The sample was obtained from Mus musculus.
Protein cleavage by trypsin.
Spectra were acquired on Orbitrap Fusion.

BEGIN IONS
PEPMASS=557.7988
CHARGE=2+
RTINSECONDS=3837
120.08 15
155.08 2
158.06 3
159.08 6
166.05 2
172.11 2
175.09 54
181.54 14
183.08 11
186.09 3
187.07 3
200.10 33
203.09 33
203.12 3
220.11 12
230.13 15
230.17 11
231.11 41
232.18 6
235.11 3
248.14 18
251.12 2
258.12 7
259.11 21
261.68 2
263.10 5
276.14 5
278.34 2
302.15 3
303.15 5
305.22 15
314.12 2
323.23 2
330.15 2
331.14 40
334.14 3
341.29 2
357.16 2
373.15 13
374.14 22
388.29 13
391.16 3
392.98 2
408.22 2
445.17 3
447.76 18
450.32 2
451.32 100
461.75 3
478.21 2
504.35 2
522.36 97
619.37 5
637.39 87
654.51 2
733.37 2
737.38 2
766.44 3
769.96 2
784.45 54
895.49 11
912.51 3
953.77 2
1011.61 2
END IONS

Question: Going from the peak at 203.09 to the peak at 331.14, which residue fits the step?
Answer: The separation is 128.05, consistent with glutamine (Q) at residue mass 128.06.

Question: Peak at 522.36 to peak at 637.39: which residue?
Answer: With a residue mass of 115.03, aspartate (D) matches the gap of 115.03.

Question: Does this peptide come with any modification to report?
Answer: Yes, specifically a TMTpro tag on K7.

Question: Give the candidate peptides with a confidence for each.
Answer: MAQFDAK(+304.21) [very high]

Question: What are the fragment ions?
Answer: {"y1": 451.32, "y2": 522.36, "y3": 637.39, "a2": 175.09, "y4": 784.45, "b3": 331.14, "b2": 203.09, "int AQ": 200.10, "y5-H2O 2+": 447.76, "int QF-CO": 248.14, "tag ion": 305.22, "imm F": 120.08, "y5-NH3": 895.49, "int DA-CO": 159.08, "y3-H2O": 619.37, "a3": 303.15, "int FD": 263.10, "int QF": 276.14, "int QFD": 391.16, "y4-H2O": 766.44, "y5": 912.51, "int DA": 187.07, "int FDA": 334.14, "int FD-CO": 235.11, "y2-H2O": 504.35, "b3-NH3": 314.12, "b4": 478.21, "int AQ-CO": 172.11}

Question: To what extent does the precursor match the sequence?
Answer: Theoretical m/z = 557.7979, thus error = +1.5 ppm.

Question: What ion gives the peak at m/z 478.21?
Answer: mz=478.21; ion=b4; description=the first 4 residues (MAQF), charge 1+